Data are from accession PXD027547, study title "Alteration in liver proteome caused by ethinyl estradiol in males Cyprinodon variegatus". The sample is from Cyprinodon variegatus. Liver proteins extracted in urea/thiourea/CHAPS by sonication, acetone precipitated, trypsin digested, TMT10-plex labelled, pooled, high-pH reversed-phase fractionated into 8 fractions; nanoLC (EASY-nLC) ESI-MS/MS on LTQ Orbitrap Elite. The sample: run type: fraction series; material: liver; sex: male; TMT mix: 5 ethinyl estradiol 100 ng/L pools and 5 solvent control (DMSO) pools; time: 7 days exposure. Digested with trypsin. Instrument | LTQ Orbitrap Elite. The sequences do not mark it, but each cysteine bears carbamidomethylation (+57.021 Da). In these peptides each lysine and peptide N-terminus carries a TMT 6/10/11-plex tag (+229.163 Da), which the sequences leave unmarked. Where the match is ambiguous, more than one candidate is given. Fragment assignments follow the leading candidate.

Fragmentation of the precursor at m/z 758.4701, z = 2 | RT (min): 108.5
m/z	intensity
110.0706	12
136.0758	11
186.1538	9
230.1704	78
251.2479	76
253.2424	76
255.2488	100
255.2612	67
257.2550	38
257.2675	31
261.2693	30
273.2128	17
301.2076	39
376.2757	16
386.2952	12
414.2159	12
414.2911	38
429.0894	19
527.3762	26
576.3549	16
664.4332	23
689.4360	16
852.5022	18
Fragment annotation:
y(1) 376.2757
y(3) 576.3549
y(4) 689.4360
y(5) 852.5022
b(1) 301.2076
b(2) 414.2911
b(3) 527.3762
b(4) 664.4332
a(1) 273.2128
a(2) 386.2952
int(LHY) 414.2159
imm(H) 110.0706
imm(Y) 136.0758
intact tag 230.1704
Assignment: AILHYIAEK
Confidence: 0.99
Other possibilities: nothing close
Calculated monoisotopic mass: 1514.9226 Da
Intensity explained: 43%
Backbone bonds with an ion: 7 of 8
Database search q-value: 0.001
Protein's organism: Cyprinodon variegatus
Precursor neutral mass: 1514.926 Da
Residues whose order the peaks leave open: A7-E8